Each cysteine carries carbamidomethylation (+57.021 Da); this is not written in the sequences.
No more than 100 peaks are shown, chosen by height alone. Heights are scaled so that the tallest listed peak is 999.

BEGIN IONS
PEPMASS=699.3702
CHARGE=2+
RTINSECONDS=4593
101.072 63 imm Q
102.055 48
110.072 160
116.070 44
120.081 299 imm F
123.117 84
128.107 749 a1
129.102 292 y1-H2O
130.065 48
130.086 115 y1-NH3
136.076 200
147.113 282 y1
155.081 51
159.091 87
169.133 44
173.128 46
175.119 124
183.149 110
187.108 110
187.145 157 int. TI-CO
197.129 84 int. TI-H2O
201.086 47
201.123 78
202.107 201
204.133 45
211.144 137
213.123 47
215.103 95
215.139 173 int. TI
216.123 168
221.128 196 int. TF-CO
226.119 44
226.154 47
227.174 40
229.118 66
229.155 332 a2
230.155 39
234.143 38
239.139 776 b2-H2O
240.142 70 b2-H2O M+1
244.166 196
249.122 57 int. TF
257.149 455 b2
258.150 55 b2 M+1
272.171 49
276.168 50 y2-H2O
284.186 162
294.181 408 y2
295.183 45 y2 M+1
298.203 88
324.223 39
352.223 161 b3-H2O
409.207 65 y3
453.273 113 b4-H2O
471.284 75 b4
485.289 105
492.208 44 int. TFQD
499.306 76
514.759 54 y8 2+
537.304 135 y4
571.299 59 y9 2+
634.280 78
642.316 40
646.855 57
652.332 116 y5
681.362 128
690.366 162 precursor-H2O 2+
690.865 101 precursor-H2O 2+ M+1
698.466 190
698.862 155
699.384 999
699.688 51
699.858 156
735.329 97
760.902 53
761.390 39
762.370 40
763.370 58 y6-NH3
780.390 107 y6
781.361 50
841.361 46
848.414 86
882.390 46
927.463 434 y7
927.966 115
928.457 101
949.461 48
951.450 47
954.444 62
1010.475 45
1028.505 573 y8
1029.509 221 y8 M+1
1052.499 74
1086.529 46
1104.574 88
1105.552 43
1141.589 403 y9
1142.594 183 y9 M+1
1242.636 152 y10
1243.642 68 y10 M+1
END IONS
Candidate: (+42.01)-ITITFQDKDFK - 85%
Molecular formula: C65H100N14O20 | Precursor error: +1.4 ppm | Protein: Galectin-2 (Lgals2, Q9CQW5) | Taxon: Mus musculus

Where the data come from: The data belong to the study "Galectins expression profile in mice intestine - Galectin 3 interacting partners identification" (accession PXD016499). The sample is from Mus musculus. Sample conditions: strain: C57BL/6; material: jejunum enterocytes. The proteins had been digested by trypsin. Fragmentation method: HCD.